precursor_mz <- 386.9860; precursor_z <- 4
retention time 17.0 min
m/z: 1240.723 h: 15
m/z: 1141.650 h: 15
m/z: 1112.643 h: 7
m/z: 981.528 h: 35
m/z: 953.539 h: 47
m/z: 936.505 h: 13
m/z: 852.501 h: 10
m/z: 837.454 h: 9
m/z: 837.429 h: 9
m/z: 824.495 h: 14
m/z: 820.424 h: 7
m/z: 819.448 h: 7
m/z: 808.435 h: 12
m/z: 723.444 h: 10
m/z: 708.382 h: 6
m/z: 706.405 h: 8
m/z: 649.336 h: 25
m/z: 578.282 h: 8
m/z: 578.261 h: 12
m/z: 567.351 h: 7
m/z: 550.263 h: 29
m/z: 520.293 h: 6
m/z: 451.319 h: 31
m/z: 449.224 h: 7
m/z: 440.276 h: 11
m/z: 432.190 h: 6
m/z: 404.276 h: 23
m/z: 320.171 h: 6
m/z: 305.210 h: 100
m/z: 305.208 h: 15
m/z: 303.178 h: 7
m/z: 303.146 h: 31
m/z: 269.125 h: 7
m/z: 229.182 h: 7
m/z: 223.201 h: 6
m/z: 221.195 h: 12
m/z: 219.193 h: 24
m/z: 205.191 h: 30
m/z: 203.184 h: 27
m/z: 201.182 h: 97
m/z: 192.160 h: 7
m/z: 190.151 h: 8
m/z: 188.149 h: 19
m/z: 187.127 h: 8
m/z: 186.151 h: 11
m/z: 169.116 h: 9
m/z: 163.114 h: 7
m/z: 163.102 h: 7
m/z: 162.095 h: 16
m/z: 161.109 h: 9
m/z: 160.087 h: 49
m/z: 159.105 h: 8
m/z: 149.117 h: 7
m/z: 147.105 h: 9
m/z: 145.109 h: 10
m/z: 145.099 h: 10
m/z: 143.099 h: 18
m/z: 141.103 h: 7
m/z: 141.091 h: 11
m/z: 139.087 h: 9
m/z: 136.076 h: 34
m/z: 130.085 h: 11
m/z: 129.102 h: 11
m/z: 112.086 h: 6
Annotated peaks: y_1 at 451.319 | y_6 at 1141.650 | b_1 at 404.276 | b_2 at 567.351 | b_3 at 723.444 | b_4 at 852.501 | b_5 at 981.528 | a_4 at 824.495 | a_5 at 953.539 | immonium R-NH3 at 112.086 | immonium Y at 136.076 | whole tag at 305.210
Suggested sequence: [iTRAQ8plex]-VYREELK[iTRAQ8plex], probability 98%
PTMs: an iTRAQ 8-plex tag on the N-terminus and an iTRAQ 8-plex tag on K7 | Theoretical neutral mass: 1543.9184 Da | Cleavages seen: 6 of 6 | Observed mass: 1543.915 Da | Residues whose order the peaks leave open: none

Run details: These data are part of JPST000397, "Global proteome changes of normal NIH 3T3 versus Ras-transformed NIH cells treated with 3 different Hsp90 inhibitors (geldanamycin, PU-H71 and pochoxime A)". Sample origin: Mus musculus. Recorded for this sample: material: cultured fibroblast cells; time: 24 h treatment; medium: DMEM with 10% fetal bovine serum; mixed in run: normal NIH-3T3 and Ras-transformed NIH-3T3 cells treated with vehicle (DMSO), geldanamycin, PU-H71 or pochoxime A. The proteins underwent trypsin digestion. Spectrometer: TripleTOF 5600.